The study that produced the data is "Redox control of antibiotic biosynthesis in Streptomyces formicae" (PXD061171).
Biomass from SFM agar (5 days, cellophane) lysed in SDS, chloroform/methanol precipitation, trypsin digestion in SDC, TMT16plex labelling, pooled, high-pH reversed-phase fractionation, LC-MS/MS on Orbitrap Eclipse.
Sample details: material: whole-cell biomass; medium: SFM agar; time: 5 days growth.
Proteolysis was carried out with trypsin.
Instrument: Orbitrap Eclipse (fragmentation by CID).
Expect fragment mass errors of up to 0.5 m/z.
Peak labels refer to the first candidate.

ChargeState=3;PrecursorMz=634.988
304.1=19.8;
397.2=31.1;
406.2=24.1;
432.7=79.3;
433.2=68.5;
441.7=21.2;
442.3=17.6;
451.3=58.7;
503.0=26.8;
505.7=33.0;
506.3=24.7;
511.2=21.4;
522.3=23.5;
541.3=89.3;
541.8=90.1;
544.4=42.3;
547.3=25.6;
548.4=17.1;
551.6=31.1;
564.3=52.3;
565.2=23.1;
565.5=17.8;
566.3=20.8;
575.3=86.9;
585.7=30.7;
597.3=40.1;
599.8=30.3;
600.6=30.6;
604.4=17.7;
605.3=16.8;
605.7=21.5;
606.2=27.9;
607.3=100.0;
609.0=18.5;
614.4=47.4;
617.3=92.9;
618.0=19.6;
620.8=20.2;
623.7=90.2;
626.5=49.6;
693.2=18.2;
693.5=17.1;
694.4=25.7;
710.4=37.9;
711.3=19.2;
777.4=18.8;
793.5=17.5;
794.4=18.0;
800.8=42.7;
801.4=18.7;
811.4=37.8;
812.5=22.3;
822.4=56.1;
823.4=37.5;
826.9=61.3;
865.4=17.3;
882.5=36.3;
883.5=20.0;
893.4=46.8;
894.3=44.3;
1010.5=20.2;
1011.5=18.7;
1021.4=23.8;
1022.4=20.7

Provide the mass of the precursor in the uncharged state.
With 1.00728 as the proton mass, (m/z − 1.00728) × 3 = 1901.942 Da.

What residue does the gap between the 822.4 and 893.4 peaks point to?
Here the gap is 71.0, a match for alanine (A) with its residue mass of 71.0.

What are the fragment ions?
[(304.1, "y2 +ER"), (451.3, "y3 +F"), (693.2, "y5 +QN"), (822.4, "y6 +E"), (893.4, "y7 +A"), (1021.4, "y8 +Q"), (511.2, "y8^2"), (710.4, "b3 +[+304.2071]-YEL"), (811.4, "b4 +T"), (882.5, "b5 +A"), (1010.5, "b6 +Q"), (505.7, "b6^2"), (541.3, "b7^2 +A"), (605.7, "b8^2 +E"), (800.8, "b11^2 +QNF"), (793.5, "b4-H2O"), (547.3, "y4-H2O or y9^2"), (597.3, "y10^2 or b2"), (711.3, "b3 isotope"), (812.5, "b4 isotope"), (823.4, "y6 isotope"), (883.5, "b5 isotope")]

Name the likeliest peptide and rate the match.
[+304.2071]-YELTAQAEQNFER [0.99]

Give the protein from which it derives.
Methionine ABC transporter ATP-binding protein (KY5_6858, A0A291QK41), residues 435 to 447.